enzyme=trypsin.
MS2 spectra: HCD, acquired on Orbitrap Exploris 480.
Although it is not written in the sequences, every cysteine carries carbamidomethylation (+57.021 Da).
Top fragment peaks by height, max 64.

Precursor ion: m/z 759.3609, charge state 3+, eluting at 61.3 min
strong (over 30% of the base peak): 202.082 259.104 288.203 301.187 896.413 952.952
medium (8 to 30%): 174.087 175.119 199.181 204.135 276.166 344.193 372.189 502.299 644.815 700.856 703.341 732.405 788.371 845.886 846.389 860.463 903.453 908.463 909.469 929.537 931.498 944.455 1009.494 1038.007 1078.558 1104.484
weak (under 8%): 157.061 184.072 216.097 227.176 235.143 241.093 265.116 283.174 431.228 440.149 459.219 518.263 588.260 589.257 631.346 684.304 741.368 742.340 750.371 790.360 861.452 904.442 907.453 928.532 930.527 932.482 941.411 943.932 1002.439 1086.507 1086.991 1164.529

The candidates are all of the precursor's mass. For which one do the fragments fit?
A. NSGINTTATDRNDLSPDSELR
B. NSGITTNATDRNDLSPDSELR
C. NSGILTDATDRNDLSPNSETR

Result: C, NSGILTDATDRNDLSPNSETR.

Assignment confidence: 99%
Marked peaks: a2 (174.087) | y1 (175.119) | b2-H2O (184.072) | internal IL-CO (199.181) | b2 (202.082) | internal IL (227.176) | b3-H2O (241.093) | b3 (259.104) | y2 (276.166) | a4 (344.193) | b4 (372.189) | y5-NH3 (589.257) | y11^2 (644.815) | y6 (703.341) | y14^2 (788.371) | y15^2 (845.886) | y15^2 M+1 (846.389) | y16^2 (896.413) | y8 (903.453) | y17^2 (952.952) | y18^2 (1009.494) | y19^2 (1038.007)